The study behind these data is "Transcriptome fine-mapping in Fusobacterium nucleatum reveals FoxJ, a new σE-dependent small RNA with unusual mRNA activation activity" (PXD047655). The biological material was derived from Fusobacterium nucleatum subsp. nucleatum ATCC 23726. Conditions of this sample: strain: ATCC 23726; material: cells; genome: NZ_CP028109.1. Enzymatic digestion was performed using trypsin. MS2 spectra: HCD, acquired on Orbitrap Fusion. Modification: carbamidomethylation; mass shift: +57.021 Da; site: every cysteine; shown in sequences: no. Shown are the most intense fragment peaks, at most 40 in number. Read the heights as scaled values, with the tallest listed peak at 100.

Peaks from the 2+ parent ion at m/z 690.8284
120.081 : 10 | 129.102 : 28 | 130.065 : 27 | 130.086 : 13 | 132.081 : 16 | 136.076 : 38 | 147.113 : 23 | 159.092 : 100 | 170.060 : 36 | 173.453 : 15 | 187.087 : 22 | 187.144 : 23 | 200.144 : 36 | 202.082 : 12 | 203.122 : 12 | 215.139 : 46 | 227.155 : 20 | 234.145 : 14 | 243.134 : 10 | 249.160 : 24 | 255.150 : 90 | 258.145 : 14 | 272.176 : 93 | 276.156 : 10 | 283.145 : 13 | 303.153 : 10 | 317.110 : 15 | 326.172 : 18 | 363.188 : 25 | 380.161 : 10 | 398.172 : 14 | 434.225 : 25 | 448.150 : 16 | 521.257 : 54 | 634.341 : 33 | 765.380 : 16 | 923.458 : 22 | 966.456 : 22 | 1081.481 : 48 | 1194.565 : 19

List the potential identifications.
WLDSNMLSASEK
Estimated probability: 0.99
Alternatives: none

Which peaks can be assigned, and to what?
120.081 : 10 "unknown" | 129.102 : 28 "y1-H2O" | 130.065 : 27 "unknown" | 130.086 : 13 "y1-NH3" | 132.081 : 16 "unknown" | 136.076 : 38 "unknown" | 147.113 : 23 "y1" | 159.092 : 100 "W immonium" | 170.060 : 36 "unknown" | 173.453 : 15 "unknown" | 187.087 : 22 "unknown" | 187.144 : 23 "unknown" | 200.144 : 36 "unknown" | 202.082 : 12 "internal SN" | 203.122 : 12 "unknown" | 215.139 : 46 "unknown" | 227.155 : 20 "unknown" | 234.145 : 14 "unknown" | 243.134 : 10 "unknown" | 249.160 : 24 "unknown" | 255.150 : 90 "unknown" | 258.145 : 14 "y2-H2O" | 272.176 : 93 "a2" | 276.156 : 10 "y2" | 283.145 : 13 "unknown" | 303.153 : 10 "unknown" | 317.110 : 15 "internal DSN" | 326.172 : 18 "unknown" | 363.188 : 25 "y3" | 380.161 : 10 "unknown" | 398.172 : 14 "unknown" | 434.225 : 25 "y4" | 448.150 : 16 "internal DSNM" | 521.257 : 54 "y5" | 634.341 : 33 "y6" | 765.380 : 16 "y7" | 923.458 : 22 "unknown" | 966.456 : 22 "y9" | 1081.481 : 48 "y10" | 1194.565 : 19 "y11"

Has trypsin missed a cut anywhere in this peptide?
None were missed.

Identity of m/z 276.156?
m/z 276.156: y2, the last 2 residues (EK), charge 1+.

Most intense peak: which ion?
The ion at m/z 159.092 is W immonium, corresponding to the immonium ion of tryptophan.

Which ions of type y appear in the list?
y1, y2, y3, y4, y5, y6, y7, y9, y10 and y11.